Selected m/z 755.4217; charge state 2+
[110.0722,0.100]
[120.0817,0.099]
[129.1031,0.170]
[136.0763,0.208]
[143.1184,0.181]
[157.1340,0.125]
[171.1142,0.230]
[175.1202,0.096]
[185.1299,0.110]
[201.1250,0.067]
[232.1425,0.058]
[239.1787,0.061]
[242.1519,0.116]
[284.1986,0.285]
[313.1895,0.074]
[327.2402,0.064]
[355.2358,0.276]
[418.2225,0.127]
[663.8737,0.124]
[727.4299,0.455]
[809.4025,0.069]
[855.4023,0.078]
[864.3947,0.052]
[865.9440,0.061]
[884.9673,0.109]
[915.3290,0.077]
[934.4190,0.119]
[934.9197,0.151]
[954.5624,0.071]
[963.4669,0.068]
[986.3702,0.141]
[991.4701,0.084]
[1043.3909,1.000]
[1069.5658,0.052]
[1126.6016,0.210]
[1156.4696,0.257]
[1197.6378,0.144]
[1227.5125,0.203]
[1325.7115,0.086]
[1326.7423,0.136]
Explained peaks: 175.1202 is y1, 232.1425 is y2, 418.2225 is y3, 727.4299 is y6, 954.5624 is y8, 1126.6016 is y10, 1197.6378 is y11, 1325.7115 is y13, 185.1299 is b2, 242.1519 is b3, 313.1895 is b4, 157.1340 is a2
ID: ALGAAGDNIPVIWGR (prob. 99%)
Mods: none; Error: +12.5 ppm; Bond coverage: 9 of 14; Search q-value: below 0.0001; Observed mass: 1508.829 Da

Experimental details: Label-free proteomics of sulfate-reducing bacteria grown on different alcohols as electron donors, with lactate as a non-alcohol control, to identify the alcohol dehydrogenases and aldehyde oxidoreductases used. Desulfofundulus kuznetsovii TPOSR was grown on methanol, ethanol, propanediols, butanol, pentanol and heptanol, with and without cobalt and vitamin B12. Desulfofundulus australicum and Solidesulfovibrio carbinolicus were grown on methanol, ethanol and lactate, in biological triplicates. The sample: material: cells; genotype: wild type; treatment: electron donor: methanol; dose: 20 mM; medium: sulfate basal medium with cobalt and vitamin B12; time: mid-exponential phase. Proteins were subjected to digestion with trypsin. Instrument: Orbitrap Exploris 480, HCD.